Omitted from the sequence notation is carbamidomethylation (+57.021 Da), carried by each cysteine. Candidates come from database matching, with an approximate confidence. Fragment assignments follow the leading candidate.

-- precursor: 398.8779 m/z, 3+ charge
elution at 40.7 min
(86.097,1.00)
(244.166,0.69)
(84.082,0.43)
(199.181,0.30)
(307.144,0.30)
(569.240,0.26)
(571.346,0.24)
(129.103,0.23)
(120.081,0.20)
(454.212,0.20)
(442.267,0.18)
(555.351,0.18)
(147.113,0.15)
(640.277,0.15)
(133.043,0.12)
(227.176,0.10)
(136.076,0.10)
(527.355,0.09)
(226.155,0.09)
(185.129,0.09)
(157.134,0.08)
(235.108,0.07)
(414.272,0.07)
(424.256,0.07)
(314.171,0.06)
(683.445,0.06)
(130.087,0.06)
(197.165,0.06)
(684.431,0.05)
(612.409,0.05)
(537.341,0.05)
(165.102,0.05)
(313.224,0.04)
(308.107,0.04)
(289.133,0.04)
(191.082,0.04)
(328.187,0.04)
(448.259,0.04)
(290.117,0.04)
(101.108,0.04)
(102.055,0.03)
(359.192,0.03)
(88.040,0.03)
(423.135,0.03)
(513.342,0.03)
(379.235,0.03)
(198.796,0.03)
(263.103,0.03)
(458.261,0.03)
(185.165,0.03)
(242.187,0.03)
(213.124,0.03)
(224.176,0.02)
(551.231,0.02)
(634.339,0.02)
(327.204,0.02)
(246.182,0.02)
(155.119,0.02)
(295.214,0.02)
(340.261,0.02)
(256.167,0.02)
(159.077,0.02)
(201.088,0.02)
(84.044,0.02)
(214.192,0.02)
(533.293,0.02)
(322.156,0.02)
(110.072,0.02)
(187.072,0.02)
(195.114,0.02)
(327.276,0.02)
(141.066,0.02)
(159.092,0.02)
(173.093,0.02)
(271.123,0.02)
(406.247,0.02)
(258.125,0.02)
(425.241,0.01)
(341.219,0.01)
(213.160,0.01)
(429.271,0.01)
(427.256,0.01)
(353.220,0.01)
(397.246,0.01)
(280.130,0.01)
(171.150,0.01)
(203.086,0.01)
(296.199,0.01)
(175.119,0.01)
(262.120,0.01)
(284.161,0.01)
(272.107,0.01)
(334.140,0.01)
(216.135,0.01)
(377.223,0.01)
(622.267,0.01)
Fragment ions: 147.11 y1 | 307.14 y2 | 454.21 y3 | 569.24 y4 | 640.28 y5 | 242.19 b2 | 313.22 b3 | 442.27 b4 | 555.35 b5 | 129.10 y1-H2O | 130.09 y1-NH3 | 289.13 y2-H2O | 290.12 y2-NH3 | 551.23 y4-H2O | 622.27 y5-H2O | 224.18 b2-H2O | 295.21 b3-H2O | 296.20 b3-NH3 | 424.26 b4-H2O | 425.24 b4-NH3 | 213.12 b4-NH3++ | 537.34 b5-H2O | 101.11 a1 | 214.19 a2 | 414.27 a4 | 527.36 a5 | 157.13 int(LA-CO) | 159.08 int(AD-CO) | 173.09 int(AE-CO) | 185.13 int(LA) | 187.07 int(AD) | 201.09 int(AE) | 235.11 int(DF-CO) | 263.10 int(DF) | 308.11 int(FC) | 314.17 int(LAE) | 334.14 int(ADF) | 423.14 int(DFC) | 427.26 int(LAEL) | 84.04 Imm-E-H2O | 84.08 Imm-K-NH3 | 86.10 Imm-L/I | 88.04 Imm-D | 102.06 Imm-E | 120.08 Imm-F | 133.04 Imm-C(cam)
Match: KLAELADFCK (99%)
PTMs: only the fixed ones; Chemical formula: C53H87N13O16S; Theoretical neutral mass: 1193.6114 Da; Cleavages seen: 8 of 9; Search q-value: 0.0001; Protein match: ABC transporter substrate-binding protein (FUT82_09415, A0A0B7GXI0); Residues: 239-248; Stretches of unproven order: K1-L2
Probable co-eluting peptide: LILVDPK (2+, m/z 399.26): 227.18 b2 | 244.17 y2 | 340.26 b3 | 359.19 y3 | 458.26 y4 | 571.35 y5 | 684.43 y6

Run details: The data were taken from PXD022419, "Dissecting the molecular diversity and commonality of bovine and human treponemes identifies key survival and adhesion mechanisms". Sample conditions: organism: Treponema phagedenis; material: cell pellet. Proteins were cut into peptides with trypsin. The instrument used was Q Exactive.